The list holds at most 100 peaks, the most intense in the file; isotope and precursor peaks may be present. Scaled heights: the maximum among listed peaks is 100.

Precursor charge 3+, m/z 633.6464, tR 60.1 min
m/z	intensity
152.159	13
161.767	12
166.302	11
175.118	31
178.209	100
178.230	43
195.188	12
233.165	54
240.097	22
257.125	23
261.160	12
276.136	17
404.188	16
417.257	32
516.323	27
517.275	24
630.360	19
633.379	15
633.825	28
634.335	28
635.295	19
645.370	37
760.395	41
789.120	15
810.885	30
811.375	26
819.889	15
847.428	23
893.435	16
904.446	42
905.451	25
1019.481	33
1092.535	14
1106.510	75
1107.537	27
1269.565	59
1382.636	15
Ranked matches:
#1 LFQQIYSDGSDEVK(+114.04)R, probability 0.99
Mods: a diglycine remnant of ubiquitin on K14
Precursor mass error: +0.2 ppm
Share of listed intensity explained: 66%
Protein match: Protein SGT1 homolog (SUGT1, Q9Y2Z0)
Residues: 312-326
Taxon: Homo sapiens
Observed mass: 1897.917 Da
Order not shown by the fragments: none
Matched peaks: 175.118 [y1] | 233.165 [a2] | 257.125 [internal QQ] | 261.160 [b2] | 276.136 [internal FQ] | 417.257 [y2] | 516.323 [y3] | 517.275 [b4] | 630.360 [b5] | 635.295 [y10(2+)] | 645.370 [y4] | 760.395 [y5] | 810.885 [y13-H2O(2+)] | 811.375 [y13-NH3(2+)] | 819.889 [y13(2+)] | 847.428 [y6] | 893.435 [y14(2+)] | 904.446 [y7] | 905.451 [y7 isotope] | 1019.481 [y8] | 1106.510 [y9] | 1269.565 [y10] | 1382.636 [y11]

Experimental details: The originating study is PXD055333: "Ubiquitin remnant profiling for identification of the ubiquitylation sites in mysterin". The sample is from Homo sapiens. The sample: strain: HEK293T; material: cells; genotype: mysterin RZ finger mutant (H4509A) overexpression; extract: K-ε-GG ubiquitin remnant peptide enrichment. The digesting enzyme was trypsin. Precursors were fragmented using HCD; instrument: Orbitrap Fusion Lumos.